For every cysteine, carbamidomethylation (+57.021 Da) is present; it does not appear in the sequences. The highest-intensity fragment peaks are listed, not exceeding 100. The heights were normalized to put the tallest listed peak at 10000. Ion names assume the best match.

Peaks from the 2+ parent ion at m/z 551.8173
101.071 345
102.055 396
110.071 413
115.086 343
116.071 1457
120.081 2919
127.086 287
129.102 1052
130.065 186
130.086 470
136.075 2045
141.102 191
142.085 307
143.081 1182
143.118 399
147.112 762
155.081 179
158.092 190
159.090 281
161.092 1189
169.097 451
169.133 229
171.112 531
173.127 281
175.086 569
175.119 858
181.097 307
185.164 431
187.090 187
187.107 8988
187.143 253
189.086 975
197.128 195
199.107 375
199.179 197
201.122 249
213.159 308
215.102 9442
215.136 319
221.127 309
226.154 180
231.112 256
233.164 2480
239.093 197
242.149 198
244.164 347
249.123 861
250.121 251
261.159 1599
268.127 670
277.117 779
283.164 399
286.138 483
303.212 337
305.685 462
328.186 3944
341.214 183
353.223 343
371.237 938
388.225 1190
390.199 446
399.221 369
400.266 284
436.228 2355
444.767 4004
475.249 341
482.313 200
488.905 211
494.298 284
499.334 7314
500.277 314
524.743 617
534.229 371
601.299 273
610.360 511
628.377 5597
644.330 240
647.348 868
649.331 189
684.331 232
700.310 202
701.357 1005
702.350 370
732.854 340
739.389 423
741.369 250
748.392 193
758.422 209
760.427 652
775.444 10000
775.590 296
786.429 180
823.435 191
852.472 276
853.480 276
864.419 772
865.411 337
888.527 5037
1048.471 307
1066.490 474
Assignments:
| m/z | ion |
|---|---|
| 147.112 | y1 |
| 303.212 | y2 |
| 499.334 | y4 |
| 628.377 | y5 |
| 775.444 | y6 |
| 388.225 | y6^2 |
| 888.527 | y7 |
| 444.767 | y7^2 |
| 494.298 | y8^2 |
| 215.102 | b2 |
| 328.186 | b3 |
| 475.249 | b4 |
| 129.102 | y1-18 |
| 130.086 | y1-17 |
| 610.360 | y5-18 |
| 305.685 | y5-18^2 |
| 758.422 | y6-17 |
| 187.107 | a2 |
| 169.133 | internal PV-28 |
| 185.164 | internal VL-28 |
| 197.128 | internal PV |
| 213.159 | internal VL |
| 233.164 | internal LF-28 |
| 249.123 | internal FE-28 |
| 261.159 | internal LF |
| 277.117 | internal FE |
| 390.199 | internal LFE |
| 102.055 | immonium E |
| 120.081 | immonium F |
Matches:
  DVLFEPVRK | 0.99
Error: +1.6 ppm; Matched intensity: 69%; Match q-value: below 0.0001; From protein: Vesicle-fusing ATPase (AXG93_1847s1450, A0A176VH70); Protein positions: 732-740; Measured neutral mass: 1101.620 Da

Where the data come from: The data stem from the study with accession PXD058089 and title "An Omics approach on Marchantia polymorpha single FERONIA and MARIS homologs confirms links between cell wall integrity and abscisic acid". The material is from Marchantia polymorpha. The sample: run type: fraction series; material: thallus with rhizoids; pooled conditions: Tak-1, Tak-2, Mpfer-1, Mpmri-1; extract: strong cation exchange fractionation; fraction: SCX fraction 8. Digest: trypsin. How were the spectra acquired? On Q Exactive Plus, using HCD.